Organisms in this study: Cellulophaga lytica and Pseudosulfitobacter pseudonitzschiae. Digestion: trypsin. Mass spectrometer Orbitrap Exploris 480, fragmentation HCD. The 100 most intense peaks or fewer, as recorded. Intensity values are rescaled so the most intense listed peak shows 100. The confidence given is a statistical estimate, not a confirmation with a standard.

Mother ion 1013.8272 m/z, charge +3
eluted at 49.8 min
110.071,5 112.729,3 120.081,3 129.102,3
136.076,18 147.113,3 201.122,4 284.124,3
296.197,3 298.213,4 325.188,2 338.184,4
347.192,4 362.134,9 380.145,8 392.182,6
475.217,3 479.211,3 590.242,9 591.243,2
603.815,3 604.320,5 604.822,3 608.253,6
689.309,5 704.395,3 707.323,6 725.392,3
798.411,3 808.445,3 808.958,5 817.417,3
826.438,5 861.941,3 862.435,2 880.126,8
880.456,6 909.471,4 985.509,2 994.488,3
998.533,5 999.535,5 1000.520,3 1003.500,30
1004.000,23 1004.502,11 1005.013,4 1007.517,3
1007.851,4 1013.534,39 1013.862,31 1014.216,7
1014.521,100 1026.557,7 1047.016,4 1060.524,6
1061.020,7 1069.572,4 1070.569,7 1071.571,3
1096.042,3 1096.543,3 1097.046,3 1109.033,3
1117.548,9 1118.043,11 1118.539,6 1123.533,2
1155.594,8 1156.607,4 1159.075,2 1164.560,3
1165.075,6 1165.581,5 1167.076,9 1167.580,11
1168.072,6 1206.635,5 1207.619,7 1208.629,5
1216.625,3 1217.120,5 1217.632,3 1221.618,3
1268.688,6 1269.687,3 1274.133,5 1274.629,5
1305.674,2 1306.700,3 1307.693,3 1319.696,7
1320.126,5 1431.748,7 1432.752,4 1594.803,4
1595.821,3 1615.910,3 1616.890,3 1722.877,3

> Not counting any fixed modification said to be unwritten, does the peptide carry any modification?
No, there is none to report.

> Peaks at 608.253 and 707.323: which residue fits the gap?
The two peaks differ by 99.070; this matches valine (V), residue mass 99.068.

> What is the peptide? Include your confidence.
ESYLDVVNNPADGAYYIESLTHQLAEK
Confidence: 99%

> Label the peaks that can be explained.
- 1003.500: y18++
- 1004.000: y18++ isotope
- 136.076: imm. Y
- 1167.580: y21++ isotope
- 1118.043: y20++ isotope
- 1004.502: y18++ 2nd isotope
- 1117.548: y20++
- 362.134: b3-H2O+
- 1167.076: y21++
- 590.242: b5-H2O+
- 1155.594: y10+
- 380.145: b3+
- 1061.020: y19++ isotope
- 1207.619: y22-H2O++
- 1431.748: y12+
- 1026.557: y9+
- 1060.524: y19++
- 1268.688: y11+
- 1168.072: y21++ 2nd isotope
- 608.253: b5+
- 392.182: int. YLD
- 1118.539: y20++ 2nd isotope
- 707.323: b6+
- 1274.629: y23++ isotope
- 689.309: b6-H2O+
- 1274.133: y23++
- 110.071: imm. H
- 826.438: y7+
- 1217.120: y22++ isotope
- 1156.607: y10+ isotope
- 347.192: y3+
- 1594.803: y13+
- 725.392: y6+
- 1216.625: y22++
- 808.445: y7-H2O+
- 475.217: b4-H2O+
- 1269.687: y11+ isotope
- 861.941: y15++
- 994.488: y18-H2O++
- 284.124: int. PAD
- 1722.877: y15+
- 129.102: y1-H2O+
- 1109.033: y20-NH3++
- 1217.632: y22++ 2nd isotope
- 479.211: int. SYLD
- 147.113: y1+
- 591.243: b5-H2O+ isotope
- 862.435: y15++ isotope
Likely co-fragmented peptide: VTLSPVLHVNADDAEAVVHASLFALEYR [z=3] - b2+ 201.122, y2+ 338.184, y6+ 798.411, y8+ 998.533, y9+ 1069.572, b14+ 1432.752